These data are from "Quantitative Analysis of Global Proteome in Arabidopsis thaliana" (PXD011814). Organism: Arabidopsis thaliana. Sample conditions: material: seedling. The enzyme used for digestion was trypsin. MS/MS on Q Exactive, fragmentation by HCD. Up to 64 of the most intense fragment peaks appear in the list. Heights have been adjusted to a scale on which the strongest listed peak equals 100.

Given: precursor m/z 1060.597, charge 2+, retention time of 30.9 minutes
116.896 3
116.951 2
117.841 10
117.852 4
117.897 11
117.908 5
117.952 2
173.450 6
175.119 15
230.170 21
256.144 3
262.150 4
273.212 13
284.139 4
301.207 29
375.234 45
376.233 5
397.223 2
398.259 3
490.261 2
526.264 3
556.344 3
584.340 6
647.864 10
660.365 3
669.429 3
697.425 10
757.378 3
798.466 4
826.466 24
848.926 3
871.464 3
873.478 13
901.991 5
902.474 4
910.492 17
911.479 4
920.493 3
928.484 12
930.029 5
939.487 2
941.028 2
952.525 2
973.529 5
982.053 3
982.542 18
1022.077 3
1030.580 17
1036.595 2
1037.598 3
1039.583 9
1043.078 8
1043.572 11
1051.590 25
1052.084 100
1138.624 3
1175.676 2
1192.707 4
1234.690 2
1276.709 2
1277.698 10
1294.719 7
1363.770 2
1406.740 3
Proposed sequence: (+229.16)-APWLEPLRGPNGLDLSR (prob. 99%)
PTMs: a TMT 6/10/11-plex tag on the N-terminus
Chemical formula: C93[13C]4H155N26[15N]O26
Calculated mass: 2119.1741 Da
Backbone bonds with an ion: 13 of 16
Protein: Photosystem II CP43 reaction center protein (psbC, P56778)
Residues: 363-379
Observed mass: 2119.179 Da
Residues the ladder does not order: P6-L7, P10-N11, G12-L13
What each peak is:
116.896 3 none
116.951 2 none
117.841 10 none
117.852 4 none
117.897 11 none
117.908 5 none
117.952 2 none
173.450 6 none
175.119 15 y(1)+
230.170 21 intact tag
256.144 3 PW-CO internal
262.150 4 y(2)+
273.212 13 a(1)+
284.139 4 PW internal
301.207 29 b(1)+
375.234 45 y(3)+
376.233 5 none
397.223 2 PWL internal
398.259 3 b(2)+
490.261 2 y(4)+
526.264 3 PWLE internal
556.344 3 a(3)+
584.340 6 b(3)+
647.864 10 y(12)++
660.365 3 y(6)+
669.429 3 a(4)+
697.425 10 b(4)+
757.378 3 y(7)-NH3+
798.466 4 a(5)+
826.466 24 b(5)+
848.926 3 none
871.464 3 y(8)+
873.478 13 b(14)++
901.991 5 none
902.474 4 none
910.492 17 y(16)++
911.479 4 none
920.493 3 none
928.484 12 y(9)+
930.029 5 b(15)++
939.487 2 none
941.028 2 none
952.525 2 none
973.529 5 b(16)++
982.053 3 none
982.542 18 none
1022.077 3 none
1030.580 17 none
1036.595 2 b(7)+
1037.598 3 b(7)+ 13C
1039.583 9 none
1043.078 8 none
1043.572 11 none
1051.590 25 precursor-H2O++
1052.084 100 precursor-NH3++
1138.624 3 none
1175.676 2 b(8)-NH3+
1192.707 4 b(8)+
1234.690 2 none
1276.709 2 y(12)-H2O+
1277.698 10 y(12)-NH3+
1294.719 7 y(12)+
1363.770 2 none
1406.740 3 y(13)-NH3+